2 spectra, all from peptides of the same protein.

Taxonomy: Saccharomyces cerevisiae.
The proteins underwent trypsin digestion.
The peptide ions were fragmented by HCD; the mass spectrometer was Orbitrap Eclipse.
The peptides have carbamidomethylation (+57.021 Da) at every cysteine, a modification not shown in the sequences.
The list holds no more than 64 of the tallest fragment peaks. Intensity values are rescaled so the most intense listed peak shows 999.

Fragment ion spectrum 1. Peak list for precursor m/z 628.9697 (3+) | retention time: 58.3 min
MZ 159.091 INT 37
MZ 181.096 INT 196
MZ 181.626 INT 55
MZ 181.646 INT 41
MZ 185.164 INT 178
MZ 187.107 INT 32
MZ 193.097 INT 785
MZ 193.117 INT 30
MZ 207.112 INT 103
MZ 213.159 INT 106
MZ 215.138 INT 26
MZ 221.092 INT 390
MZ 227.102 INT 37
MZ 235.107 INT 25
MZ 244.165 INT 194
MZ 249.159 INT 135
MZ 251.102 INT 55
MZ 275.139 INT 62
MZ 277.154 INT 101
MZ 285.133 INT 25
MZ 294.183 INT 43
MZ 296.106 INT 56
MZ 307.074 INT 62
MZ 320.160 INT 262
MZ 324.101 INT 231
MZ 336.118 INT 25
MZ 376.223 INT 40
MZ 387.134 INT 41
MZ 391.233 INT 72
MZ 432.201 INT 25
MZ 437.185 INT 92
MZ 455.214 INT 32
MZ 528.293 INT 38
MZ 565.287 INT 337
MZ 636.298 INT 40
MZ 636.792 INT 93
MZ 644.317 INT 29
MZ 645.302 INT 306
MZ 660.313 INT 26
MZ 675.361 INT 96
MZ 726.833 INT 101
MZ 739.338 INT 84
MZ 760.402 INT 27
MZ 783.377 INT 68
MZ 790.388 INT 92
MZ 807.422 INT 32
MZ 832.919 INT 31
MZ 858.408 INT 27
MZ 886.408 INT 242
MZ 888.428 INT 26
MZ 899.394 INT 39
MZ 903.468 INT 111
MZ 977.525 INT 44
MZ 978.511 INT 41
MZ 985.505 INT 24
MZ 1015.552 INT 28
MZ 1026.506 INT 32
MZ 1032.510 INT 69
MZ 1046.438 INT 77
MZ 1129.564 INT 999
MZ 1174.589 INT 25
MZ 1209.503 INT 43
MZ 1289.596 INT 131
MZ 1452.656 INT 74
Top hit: GYVIYCPELDFHFPK
Posterior probability: 99%
Other candidates: none in contention
Marked peaks:
244.165,y2
391.233,y3
528.293,y4
675.361,y5
790.388,y6
903.468,y7
1032.510,y8
1129.564,y9
565.287,y9^2
1289.596,y10
645.302,y10^2
1452.656,y11
726.833,y11^2
783.377,y12^2
221.092,b2
320.160,b3
636.298,y10-H2O^2
636.792,y10-NH3^2
193.097,a2
185.164,internal-VI-CO
213.159,internal-VI
227.102,internal-PE
249.159,internal-IY-CO
277.154,internal-IY
285.133,internal-FH
296.106,internal-YC-CO
324.101,internal-YC
376.223,internal-YVI
387.134,internal-CPE
432.201,internal-FHF
437.185,internal-IYC
455.214,internal-PELD
739.338,internal-PELDFH

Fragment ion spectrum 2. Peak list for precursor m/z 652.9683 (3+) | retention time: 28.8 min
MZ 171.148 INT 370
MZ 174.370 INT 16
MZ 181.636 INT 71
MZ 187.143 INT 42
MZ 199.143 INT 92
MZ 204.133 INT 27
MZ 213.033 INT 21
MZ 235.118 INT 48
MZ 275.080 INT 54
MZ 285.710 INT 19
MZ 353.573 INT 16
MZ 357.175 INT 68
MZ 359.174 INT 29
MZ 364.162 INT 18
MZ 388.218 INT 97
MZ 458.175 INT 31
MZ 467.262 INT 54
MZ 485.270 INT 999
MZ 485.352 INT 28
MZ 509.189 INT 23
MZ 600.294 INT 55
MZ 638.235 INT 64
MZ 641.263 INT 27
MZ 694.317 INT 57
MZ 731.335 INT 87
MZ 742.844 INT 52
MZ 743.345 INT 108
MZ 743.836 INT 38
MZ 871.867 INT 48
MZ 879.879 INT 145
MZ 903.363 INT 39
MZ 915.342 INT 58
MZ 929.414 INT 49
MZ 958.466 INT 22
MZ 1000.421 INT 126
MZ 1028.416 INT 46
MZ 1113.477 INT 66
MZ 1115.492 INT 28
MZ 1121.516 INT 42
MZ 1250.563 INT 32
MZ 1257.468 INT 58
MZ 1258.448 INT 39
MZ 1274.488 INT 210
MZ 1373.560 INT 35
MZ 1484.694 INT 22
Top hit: VVCNPHEYNIMDPPSGK
Posterior probability: 99%
Other candidates: none in contention
Marked peaks:
204.133,y2
388.218,y4
485.270,y5
600.294,y6
731.335,y7
958.466,y9
1121.516,y10
1250.563,y11
694.317,y12^2
1484.694,y13
742.844,y13^2
879.879,y15^2
929.414,y16^2
199.143,b2
359.174,b3
1113.477,b9
467.262,y5-H2O
171.148,a2
235.118,internal-PH
275.080,internal-CN
364.162,internal-PHE
509.189,internal-CNPH
641.263,internal-PHEYN

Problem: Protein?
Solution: ATP-dependent permease PDR12 (PDR12, Q02785).